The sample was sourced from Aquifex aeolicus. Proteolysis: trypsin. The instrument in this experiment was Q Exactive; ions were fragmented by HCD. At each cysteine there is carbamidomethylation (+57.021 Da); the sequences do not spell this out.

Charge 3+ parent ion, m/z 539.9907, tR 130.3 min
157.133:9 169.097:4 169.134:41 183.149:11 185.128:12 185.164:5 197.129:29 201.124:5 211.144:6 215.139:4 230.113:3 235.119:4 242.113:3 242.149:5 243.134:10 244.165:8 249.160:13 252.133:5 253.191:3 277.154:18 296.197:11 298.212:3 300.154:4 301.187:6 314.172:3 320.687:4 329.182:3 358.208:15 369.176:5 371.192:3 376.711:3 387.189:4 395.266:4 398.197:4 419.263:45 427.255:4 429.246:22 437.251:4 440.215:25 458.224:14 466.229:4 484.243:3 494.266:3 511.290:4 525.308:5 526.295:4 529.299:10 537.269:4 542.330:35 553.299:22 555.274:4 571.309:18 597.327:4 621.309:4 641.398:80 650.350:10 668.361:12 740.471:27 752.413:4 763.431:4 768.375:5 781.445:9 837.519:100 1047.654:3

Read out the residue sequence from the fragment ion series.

The precursor is at m/z 539.9907, its charge is 3+, and its neutral mass is 1616.950 Da.

Stepping through the y ions from the C-terminus, beginning from water plus a proton (19.018):
y2 244.165: +225.147 = maybe K + P; order not shown
y3 301.187: +57.022 = G
y4 358.208: +57.021 = G
y5 429.246: +71.038 = A
y6 542.330: +113.084 = L/I
y7 641.398: +99.068 = V
y8 740.471: +99.073 = V
y9 837.519: +97.048 = P
y11 1047.654: +210.135 = maybe L/I + P; order not shown
How far from the last y ion to MH+? 570.30 = an unread stretch

Series: b; read from: N-terminus; start: a proton (1.007):
b2 185.128: +184.121 = maybe A + L/I; order not shown
b3 298.212: +113.084 = L/I
b4 427.255: +129.043 = E
b6 571.309: +144.054 = maybe G + S; order not shown
b7 668.361: +97.052 = P
b8 781.445: +113.084 = L/I

These steps get as far as [gap 184.121]LE[gap 144.054]PLPVVLAGG[gap 225.147], leaving the gaps open. Each L may be isoleucine.

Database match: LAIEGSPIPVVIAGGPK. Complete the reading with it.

- LA: calculated 184.121, observed 184.121
- GS: calculated 144.053, observed 144.054
- PK: calculated 225.148, observed 225.147
Total: 1616.950 Da calculated, 1616.950 Da from the precursor.

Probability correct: 99%
Peak identities: a2 = 157.13; int PV-CO = 169.13; int PI-CO = 183.15; b2 = 185.13; int PV = 197.13; int PI = 211.14; int IE-CO = 215.14; int GSP = 242.11; int IAG = 242.15; int IE = 243.13; y2 = 244.17; int PVV = 296.20; b3 = 298.21; int IEG = 300.15; y3 = 301.19; int AIE = 314.17; y4 = 358.21; int AIEG = 371.19; int IEGS = 387.19; y9²⁺ = 419.26; b4 = 427.26; y5 = 429.25; y6-NH3 = 525.31; y6 = 542.33; b6-H2O = 553.30; b6 = 571.31; y7 = 641.40; b7-H2O = 650.35; b7 = 668.36; y8 = 740.47; b8-H2O = 763.43; b8 = 781.45; y9 = 837.52; y11 = 1047.65